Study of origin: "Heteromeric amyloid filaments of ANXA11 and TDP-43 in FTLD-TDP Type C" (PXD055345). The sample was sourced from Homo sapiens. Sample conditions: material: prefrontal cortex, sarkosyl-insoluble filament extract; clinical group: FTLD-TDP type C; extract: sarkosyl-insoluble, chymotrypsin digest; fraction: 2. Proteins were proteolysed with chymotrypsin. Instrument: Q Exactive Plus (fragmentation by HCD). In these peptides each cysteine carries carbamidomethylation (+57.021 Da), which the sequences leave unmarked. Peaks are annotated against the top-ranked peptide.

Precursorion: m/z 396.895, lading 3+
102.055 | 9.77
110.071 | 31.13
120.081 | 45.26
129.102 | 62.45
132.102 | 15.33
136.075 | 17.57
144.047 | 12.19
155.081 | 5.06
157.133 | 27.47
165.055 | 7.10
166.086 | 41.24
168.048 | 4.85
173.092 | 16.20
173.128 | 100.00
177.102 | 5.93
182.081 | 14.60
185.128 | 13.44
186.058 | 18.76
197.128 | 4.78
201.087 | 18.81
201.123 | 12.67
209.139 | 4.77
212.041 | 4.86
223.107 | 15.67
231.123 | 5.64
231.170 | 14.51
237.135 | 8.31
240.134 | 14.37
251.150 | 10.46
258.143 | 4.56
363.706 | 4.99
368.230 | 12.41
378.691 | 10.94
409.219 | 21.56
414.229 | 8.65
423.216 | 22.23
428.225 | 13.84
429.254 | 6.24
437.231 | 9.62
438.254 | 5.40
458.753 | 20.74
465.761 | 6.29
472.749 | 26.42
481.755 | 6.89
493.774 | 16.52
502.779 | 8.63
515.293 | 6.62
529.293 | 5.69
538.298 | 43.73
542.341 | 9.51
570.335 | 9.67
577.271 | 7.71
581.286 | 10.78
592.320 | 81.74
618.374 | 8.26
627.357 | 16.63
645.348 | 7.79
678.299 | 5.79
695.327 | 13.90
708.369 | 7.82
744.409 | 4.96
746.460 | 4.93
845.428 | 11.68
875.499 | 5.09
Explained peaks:
* 538.298 = y9++
* 110.071 = immonium H
* 157.133 = a2
* 493.774 = y8-H2O++
* 132.102 = y1
* 231.170 = y2
* 185.128 = b2
* 368.230 = y3
* 102.055 = immonium E
* 502.779 = y8++
* 618.374 = y5
* 708.369 = b6
* 429.254 = y7-H2O++
* 529.293 = b9++
* 438.254 = y7++
* 875.499 = y7
* 746.460 = y6
Possible peptides:
#1 LAEEKHLHVL (99%)
Modifications: none; Bond coverage: 9 of 9; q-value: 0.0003; Observed mass: 1187.663 Da